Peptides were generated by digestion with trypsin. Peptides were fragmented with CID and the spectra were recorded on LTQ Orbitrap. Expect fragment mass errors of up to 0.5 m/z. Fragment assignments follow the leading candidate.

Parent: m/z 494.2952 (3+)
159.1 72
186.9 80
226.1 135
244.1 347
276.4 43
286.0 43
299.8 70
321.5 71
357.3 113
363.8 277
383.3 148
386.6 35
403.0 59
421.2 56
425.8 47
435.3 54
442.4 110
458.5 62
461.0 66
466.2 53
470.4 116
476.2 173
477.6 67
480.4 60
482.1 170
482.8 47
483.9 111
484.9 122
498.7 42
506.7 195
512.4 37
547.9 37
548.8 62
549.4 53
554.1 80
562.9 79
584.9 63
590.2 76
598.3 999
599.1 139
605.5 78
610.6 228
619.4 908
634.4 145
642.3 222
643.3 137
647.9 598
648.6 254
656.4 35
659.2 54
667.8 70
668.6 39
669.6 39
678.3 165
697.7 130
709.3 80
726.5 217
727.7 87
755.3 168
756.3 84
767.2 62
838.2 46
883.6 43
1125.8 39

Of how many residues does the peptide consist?
The peptide is 13 residues long.

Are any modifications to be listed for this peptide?
No reportable modification.

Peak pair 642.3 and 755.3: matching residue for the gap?
gap=113.0; residue=leucine or isoleucine (L/I); residue mass=113.1

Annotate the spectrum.
244.1 [y2 +PK]; 357.3 [y3 +L]; 470.4 [y4 +L]; 598.3 [y5 +Q]; 299.8 [y5++]; 726.5 [y6 +Q]; 363.8 [y6++]; 647.9 [y11++]; 186.9 [b2 +DA]; 286.0 [b3 +V]; 642.3 [b6 +KDL]; 755.3 [b7 +L]; 883.6 [b8 +Q]; 442.4 [b8++]; 506.7 [b9++ +Q]; 562.9 [b10++ +L]; 619.4 [b11++ +L]; 667.8 [b12++ +P]; 226.1 [y2-H2O]; 610.6 [b11-H2O++]; 159.1 [a2]; 727.7 [y6 M+1]; 756.3 [b7 M+1]

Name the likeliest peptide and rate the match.
DAVKDLLQQLLPK
Estimated probability: 99%
Runners-up: none in contention

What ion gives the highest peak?
Ion: y5. m/z: 598.3. Corresponds to the last 5 residues (QLLPK), charge 1+.

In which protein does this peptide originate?
General transcription factor IIH subunit 1 (Gtf2h1, Q9DBA9), residues 90 to 102.

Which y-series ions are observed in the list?
y2, y3, y4, y5, y6 and y11.